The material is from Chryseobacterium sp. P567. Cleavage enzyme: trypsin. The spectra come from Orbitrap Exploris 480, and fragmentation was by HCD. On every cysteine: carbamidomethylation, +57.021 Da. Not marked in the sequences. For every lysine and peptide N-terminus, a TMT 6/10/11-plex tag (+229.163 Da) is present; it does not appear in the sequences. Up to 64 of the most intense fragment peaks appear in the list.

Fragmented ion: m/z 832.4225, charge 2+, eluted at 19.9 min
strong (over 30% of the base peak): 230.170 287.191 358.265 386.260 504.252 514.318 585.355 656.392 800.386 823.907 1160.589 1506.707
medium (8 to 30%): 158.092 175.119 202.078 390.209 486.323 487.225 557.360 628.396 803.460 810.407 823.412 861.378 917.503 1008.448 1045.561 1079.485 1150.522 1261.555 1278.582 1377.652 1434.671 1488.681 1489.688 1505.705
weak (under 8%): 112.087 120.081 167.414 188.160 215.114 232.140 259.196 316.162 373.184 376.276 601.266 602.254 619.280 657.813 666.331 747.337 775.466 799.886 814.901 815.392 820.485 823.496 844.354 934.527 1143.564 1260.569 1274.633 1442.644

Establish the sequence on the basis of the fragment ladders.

The precursor is at m/z 832.4225, its charge is 2+, and its neutral mass is 1662.830 Da.

From the C-terminus, the y series, with water plus one proton (19.018) as its origin:
y1 175.119: +156.101 = R
y2 232.140: +57.021 = G
y4 390.209: +158.069 = maybe A + S, or G + T; order not shown
y5 504.252: +114.043 = N
y6 619.280: +115.028 = D
y7 747.337: +128.057 = Q
y8 861.378: +114.041 = N
y9 1008.448: +147.070 = F
y10 1079.485: +71.037 = A
y11 1150.522: +71.037 = A
y12 1278.582: +128.060 = Q
y13 1377.652: +99.070 = V
The gap from the last y ion to the whole peptide (MH+) is 286.19, which corresponds to G with the terminal +229.16

b-ion series, N-terminus onward, starting at 1.007 (a proton):
b1 287.191: +286.184 = G with the terminal +229.16
b2 386.260: +99.069 = V
b3 514.318: +128.058 = Q
b4 585.355: +71.037 = A
b5 656.392: +71.037 = A
b6 803.460: +147.068 = F
b7 917.503: +114.043 = N
b8 1045.561: +128.058 = Q
b9 1160.589: +115.028 = D
b10 1274.633: +114.044 = N

Putting the steps together: GVQAAFNQDN{158.069}GR. This is not a full sequence.

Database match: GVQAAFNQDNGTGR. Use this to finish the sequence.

- GT: calculated 158.069, observed 158.069
Whole peptide: calculated 1662.828 Da, measured 1662.830.

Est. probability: 0.99
Annotation: 112.087 imm. R-NH3, 120.081 imm. F, 158.092 y1-NH3, 175.119 y1, 215.114 y2-NH3, 230.170 tag ion, 232.140 y2, 259.196 a1, 287.191 b1, 316.162 y3-NH3, 358.265 a2, 373.184 y4-NH3, 386.260 b2, 390.209 y4, 486.323 a3, 487.225 y5-NH3, 504.252 y5, 514.318 b3, 557.360 a4, 585.355 b4, 601.266 y6-H2O, 602.254 y6-NH3, 619.280 y6, 628.396 a5, 656.392 b5, 747.337 y7, 775.466 a6, 803.460 b6, 823.412 p-H2O^2, 823.907 p-NH3^2, 844.354 y8-NH3, 861.378 y8, 917.503 b7, 1008.448 y9, 1045.561 b8, 1079.485 y10, 1143.564 b9-NH3, 1150.522 y11, 1160.589 b9, 1260.569 y12-H2O, 1261.555 y12-NH3, 1274.633 b10, 1278.582 y12, 1377.652 y13